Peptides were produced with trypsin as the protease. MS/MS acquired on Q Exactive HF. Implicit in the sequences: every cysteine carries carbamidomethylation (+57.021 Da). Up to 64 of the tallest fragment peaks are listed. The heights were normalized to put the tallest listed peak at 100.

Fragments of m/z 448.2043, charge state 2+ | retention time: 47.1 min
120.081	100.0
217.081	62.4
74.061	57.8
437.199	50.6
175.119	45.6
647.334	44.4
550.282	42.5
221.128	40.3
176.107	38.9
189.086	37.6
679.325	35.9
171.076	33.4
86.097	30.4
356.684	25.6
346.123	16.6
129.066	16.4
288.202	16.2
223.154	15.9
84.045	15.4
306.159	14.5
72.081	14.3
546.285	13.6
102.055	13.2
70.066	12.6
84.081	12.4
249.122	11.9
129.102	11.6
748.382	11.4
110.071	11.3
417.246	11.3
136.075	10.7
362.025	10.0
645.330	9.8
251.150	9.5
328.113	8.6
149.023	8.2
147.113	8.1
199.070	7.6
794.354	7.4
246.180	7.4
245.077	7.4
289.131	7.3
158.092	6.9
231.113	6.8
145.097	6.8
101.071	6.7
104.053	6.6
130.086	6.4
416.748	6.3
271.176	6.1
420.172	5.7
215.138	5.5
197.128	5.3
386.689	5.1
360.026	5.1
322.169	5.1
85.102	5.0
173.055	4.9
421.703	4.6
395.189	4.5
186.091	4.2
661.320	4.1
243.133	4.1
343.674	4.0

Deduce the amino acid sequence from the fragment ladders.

The precursor m/z of 448.2043 at charge 2+ translates to a neutral mass of 894.394 Da.

y fragments, read from the C-terminus, starting with one water and one proton (19.018):
y1 175.119: +156.101 = R
y2 306.159: +131.040 = M
y3 437.199: +131.040 = M
y4 550.282: +113.083 = L/I
y5 679.325: +129.043 = E
y6 794.354: +115.029 = D
Difference between MH+ and the last y ion: 101.05 = T

We read the b series from the N-terminus, starting from a proton (1.007):
b2 217.081: +216.074 = a gap (could be D + T, or E + S, in either order)
b3 346.123: +129.042 = E

The matched peptide reads TDEIMMR and has a calculated mass of 894.394 Da. Note that the steps do not separate L from I.

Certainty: almost certain, 99%
Labelled peaks:
175.119 y1
306.159 y2
437.199 y3
550.282 y4
679.325 y5
794.354 y6
217.081 b2
346.123 b3
158.092 y1-NH3
289.131 y2-NH3
420.172 y3-NH3
661.320 y5-H2O
199.070 b2-H2O
328.113 b3-H2O
74.061 a1
189.086 a2
215.138 int(EI-CO)
243.133 int(EI)
245.077 int(DE)
84.045 imm E-H2O
86.097 imm L/I
102.055 imm E
104.053 imm M
Probably co-isolated: FTTEELR (2+), giving b2 249.122, y2 288.202, y3 417.246, y4 546.285, y5 647.334, y6 748.382